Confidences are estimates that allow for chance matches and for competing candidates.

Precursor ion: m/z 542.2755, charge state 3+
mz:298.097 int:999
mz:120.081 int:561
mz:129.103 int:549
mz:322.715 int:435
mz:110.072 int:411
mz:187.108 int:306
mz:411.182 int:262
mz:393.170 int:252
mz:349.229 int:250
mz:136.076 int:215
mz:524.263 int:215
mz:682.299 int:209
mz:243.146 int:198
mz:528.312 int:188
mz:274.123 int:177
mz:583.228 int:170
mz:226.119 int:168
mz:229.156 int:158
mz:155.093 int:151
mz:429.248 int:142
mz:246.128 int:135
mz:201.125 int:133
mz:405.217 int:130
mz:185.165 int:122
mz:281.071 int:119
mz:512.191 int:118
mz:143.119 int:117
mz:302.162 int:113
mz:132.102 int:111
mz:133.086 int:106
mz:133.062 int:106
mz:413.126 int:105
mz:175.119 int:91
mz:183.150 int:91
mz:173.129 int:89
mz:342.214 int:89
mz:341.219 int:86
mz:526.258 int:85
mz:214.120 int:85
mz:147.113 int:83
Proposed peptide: C(+57.02)DHVAVGTGTVVNKPA (prob. 0.90)
Formula: C68H113N21O23S
Intensity explained: 21%
Neutral mass: 1623.805 Da
Order taken from the database: C1-H3, G7-V11, N13-K14, P15-A16
Fragment annotation:
- 187.11: y2
- 429.25: y4
- 528.31: y5
- 413.13: b3
- 512.19: b4
- 583.23: b5
- 682.30: b6
- 342.21: internal-VNK
- 110.07: Imm-H

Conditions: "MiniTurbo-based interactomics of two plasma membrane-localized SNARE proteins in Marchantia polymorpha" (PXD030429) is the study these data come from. The biological material was derived from Marchantia polymorpha. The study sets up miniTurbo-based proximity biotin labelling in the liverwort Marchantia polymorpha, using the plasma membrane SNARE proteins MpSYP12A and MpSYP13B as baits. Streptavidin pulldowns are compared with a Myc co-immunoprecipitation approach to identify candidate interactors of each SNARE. Enzymatic digestion was performed using trypsin. Acquisition: HCD on Q Exactive.